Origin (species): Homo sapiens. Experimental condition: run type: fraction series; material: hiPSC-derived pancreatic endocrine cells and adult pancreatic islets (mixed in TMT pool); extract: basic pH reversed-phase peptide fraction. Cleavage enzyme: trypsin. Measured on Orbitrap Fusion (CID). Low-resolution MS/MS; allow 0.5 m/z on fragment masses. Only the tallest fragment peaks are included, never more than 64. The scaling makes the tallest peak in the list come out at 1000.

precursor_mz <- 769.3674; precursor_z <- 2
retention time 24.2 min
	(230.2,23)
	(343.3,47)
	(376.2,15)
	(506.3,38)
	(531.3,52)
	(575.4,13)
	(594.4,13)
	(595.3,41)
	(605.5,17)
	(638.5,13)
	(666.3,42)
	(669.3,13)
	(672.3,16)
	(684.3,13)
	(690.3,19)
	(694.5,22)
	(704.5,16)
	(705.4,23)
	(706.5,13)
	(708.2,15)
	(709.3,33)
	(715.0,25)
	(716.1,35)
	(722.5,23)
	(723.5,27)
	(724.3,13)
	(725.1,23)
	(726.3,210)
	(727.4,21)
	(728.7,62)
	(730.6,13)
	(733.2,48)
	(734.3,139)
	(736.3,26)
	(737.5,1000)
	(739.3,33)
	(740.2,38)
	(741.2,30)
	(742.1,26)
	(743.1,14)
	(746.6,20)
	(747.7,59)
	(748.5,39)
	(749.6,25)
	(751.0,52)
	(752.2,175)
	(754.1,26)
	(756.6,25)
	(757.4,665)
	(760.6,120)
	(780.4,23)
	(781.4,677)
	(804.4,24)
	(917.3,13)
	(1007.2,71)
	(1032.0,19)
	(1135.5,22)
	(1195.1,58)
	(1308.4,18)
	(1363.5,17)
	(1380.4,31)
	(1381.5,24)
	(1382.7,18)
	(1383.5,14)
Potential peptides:
- (+229.16)-IYC(+57.02)DPEQNNR - near certain
Modified residues: a TMT 6/10/11-plex tag on the N-terminus and carbamidomethylation on C3; Molecular formula: C61[13C]4H101N18[15N]O22S; Precursor mass error: +0.6 ppm; Bond coverage: 6 of 9; From protein: Collagen alpha-1(XXI) chain (COL21A1, Q96P44); Location: 408-417; Observed mass: 1536.720 Da
What each peak is: [(781.4, "b4"), (757.4, "y6"), (760.6, "precursor-18(2+)"), (531.3, "y4"), (343.3, "b1"), (666.3, "b3"), (506.3, "b2"), (1135.5, "b7")]